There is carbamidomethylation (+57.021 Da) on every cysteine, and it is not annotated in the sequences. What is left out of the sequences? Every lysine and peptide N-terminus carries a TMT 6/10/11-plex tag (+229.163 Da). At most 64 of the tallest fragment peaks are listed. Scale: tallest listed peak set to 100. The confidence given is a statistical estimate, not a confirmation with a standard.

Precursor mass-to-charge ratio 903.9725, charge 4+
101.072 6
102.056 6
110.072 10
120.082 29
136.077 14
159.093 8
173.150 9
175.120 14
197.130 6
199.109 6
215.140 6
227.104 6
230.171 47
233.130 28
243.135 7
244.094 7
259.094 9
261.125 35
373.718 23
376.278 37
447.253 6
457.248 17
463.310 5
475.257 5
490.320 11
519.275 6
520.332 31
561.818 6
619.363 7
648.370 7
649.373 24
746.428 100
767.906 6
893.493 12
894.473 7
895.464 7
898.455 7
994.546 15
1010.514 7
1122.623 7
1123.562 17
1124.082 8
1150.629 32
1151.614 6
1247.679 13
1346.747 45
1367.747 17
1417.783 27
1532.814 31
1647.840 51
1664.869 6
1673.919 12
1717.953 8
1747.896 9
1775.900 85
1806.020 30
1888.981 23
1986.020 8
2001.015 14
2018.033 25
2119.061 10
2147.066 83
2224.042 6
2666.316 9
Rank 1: FRDQFNLPVADDQLEEVPYITFPEGSK
Match confidence: tentative
Alternatives: FRDQFNIPVADDQLEEVPYITFPEGSK [tentative]
Observed mass: 3611.861 Da
Ions assigned for the first candidate: 101.07: imm. Q, 102.06: imm. E, 120.08: imm. F, 136.08: imm. Y, 197.13: PV internal, 199.11: PE-CO internal, 215.14: IT internal, 227.10: PE internal, 230.17: intact tag, 233.13: PY-CO internal, 243.14: LE internal, 244.09: DQ internal, 259.09: EE internal, 261.13: PY internal, 373.72: y5++, 376.28: y1, 447.25: y6++, 463.31: y2, 475.26: PYIT internal, 519.28: b6++, 520.33: y3, 648.37: b3, 649.37: y4, 746.43: y5, 893.49: y6, 994.55: y7, 1150.63: b7, 1247.68: b8, 1346.75: b9, 1367.75: y10, 1417.78: b10, 1532.81: b11, 1647.84: b12, 1747.90: a13, 1775.90: b13, 1888.98: b14, 2001.02: b15-NH3, 2018.03: b15, 2147.07: b16

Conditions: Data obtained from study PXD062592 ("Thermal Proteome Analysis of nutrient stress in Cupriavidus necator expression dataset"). Biological source: Cupriavidus necator H16. The sample: strain: H16; material: cells. Proteins were subjected to digestion with trypsin. The data come from Q Exactive. Note that fragments of known charge are reported as if singly charged.